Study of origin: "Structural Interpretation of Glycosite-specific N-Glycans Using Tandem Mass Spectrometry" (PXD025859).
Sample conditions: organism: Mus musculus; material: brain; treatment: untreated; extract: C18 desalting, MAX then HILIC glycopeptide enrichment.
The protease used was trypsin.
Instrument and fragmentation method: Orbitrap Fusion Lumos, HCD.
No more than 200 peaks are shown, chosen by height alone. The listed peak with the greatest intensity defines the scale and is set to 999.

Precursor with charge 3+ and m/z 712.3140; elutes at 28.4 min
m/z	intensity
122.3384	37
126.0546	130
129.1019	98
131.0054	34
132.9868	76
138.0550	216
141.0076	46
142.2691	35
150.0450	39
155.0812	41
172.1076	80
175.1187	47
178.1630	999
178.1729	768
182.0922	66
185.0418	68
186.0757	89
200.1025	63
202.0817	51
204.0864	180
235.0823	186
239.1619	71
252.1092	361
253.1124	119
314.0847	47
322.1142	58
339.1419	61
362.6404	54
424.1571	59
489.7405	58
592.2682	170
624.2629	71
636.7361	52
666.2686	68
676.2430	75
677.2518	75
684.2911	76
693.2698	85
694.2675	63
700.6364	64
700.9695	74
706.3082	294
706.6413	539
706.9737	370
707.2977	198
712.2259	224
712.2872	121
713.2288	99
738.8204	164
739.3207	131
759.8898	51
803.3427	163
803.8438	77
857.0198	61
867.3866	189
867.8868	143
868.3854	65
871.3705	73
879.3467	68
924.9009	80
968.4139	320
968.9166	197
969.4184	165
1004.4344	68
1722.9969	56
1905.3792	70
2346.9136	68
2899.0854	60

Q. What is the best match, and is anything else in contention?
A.
1. QASDKEERPSQGDDSENSR | 99%

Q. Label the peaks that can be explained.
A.
706.6413	parent-NH3^3
706.9737	parent-NH3^3 isotope
968.4139	y17^2
706.3082	parent-H2O^3
707.2977	y6
968.9166	y17^2 isotope
867.3866	y15^2
592.2682	y5
969.4184	y17^2 2nd isotope
738.8204	y13^2
803.3427	y14^2
867.8868	y15^2 isotope
739.3207	y13^2 isotope
172.1076	a2
924.9009	y16^2
803.8438	y14^2 isotope
871.3705	b16-H2O^2
879.3467	y8
182.0922	b2-H2O
868.3854	y15^2 2nd isotope
200.1025	b2
175.1187	y1

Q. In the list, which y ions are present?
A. y1, y5, y6, y8, y13, y14, y15, y16 and y17.

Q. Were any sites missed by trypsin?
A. Yes: after K5 (1 in all).

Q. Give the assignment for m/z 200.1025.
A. That peak, m/z 200.1025, is b2: the first 2 residues (QA), charge 1+.